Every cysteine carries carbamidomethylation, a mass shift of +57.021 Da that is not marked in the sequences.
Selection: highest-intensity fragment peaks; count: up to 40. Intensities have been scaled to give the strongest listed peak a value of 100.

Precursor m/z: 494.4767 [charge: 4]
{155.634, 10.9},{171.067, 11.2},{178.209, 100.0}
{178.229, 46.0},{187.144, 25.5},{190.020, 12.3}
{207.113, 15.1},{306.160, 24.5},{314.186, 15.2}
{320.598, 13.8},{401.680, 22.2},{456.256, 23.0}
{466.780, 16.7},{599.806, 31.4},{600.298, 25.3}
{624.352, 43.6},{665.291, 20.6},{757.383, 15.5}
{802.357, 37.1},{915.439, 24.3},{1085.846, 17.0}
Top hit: MCK[GG]QDPSVLHTEEMR - probable
PTMs: a diglycine remnant of ubiquitin on K3; Chemical formula: C79H131N25O28S3; Calculated monoisotopic mass: 1973.8758 Da; Error: +1.0 ppm; Explained intensity: 29%; Bonds covered: 5 of 14; Residues the ladder does not order: M1-D5, P6-V8, T11-E13, M14-R15
Assignments: 306.160: y2 | 401.680: y6 2+ | 599.806: y10 2+ | 665.291: y5 | 802.357: y6 | 915.439: y7

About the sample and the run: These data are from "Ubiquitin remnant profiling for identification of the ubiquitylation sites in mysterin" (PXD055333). The sample under study is from Homo sapiens. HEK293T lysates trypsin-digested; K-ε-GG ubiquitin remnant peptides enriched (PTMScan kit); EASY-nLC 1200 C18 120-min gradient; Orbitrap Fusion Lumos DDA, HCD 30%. Sample conditions: strain: HEK293T; material: cells; genotype: mysterin ATPase mutant (K2426A/K2775A) overexpression; extract: K-ε-GG ubiquitin remnant peptide enrichment. The digest was prepared with trypsin. These are HCD spectra acquired on Orbitrap Fusion Lumos.